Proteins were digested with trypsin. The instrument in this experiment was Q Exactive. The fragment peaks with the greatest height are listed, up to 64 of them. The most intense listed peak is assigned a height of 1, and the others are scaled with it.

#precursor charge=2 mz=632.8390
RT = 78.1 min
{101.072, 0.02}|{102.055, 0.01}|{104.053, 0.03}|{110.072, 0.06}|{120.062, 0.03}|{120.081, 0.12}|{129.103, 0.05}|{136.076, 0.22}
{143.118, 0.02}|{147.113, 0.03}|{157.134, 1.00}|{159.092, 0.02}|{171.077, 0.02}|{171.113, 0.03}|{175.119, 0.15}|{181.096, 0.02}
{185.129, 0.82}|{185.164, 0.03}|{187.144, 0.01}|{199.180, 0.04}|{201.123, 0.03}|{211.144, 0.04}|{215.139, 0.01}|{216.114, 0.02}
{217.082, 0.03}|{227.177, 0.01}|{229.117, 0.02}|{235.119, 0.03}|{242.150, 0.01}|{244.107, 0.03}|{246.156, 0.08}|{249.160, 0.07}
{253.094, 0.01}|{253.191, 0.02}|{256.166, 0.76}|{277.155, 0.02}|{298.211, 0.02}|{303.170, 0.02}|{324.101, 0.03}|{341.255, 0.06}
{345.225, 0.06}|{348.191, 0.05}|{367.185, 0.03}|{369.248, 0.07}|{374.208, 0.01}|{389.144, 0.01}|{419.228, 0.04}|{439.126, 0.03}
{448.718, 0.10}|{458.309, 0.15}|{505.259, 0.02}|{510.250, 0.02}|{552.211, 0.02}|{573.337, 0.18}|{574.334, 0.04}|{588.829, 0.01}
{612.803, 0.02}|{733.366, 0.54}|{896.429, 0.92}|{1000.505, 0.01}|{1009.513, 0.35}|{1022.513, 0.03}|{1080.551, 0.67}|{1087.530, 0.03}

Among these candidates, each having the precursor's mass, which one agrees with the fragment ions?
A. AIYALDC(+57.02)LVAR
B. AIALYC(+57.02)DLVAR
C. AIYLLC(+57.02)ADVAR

B (AIALYC(+57.02)DLVAR). Matching b and y ions: 10 for A, 15 for B and 6 for C.

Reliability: 99%
Explained peaks: 175.12 -> y1, 246.16 -> y2, 345.23 -> y3, 458.31 -> y4, 573.34 -> y5, 733.37 -> y6, 367.19 -> y6++, 896.43 -> y7, 448.72 -> y7++, 1009.51 -> y8, 505.26 -> y8++, 1080.55 -> y9, 185.13 -> b2, 256.17 -> b3, 369.25 -> b4, 157.13 -> a2, 341.26 -> a4, 143.12 -> int VA-CO, 171.11 -> int VA, 201.12 -> int DL-CO, 229.12 -> int DL, 249.16 -> int LY-CO, 277.16 -> int LY, 298.21 -> int IAL, 324.10 -> int YC(+57.02), 348.19 -> int ALY, 439.13 -> int YC(+57.02)D, 552.21 -> int LYC(+57.02)D, 136.08 -> immonium Y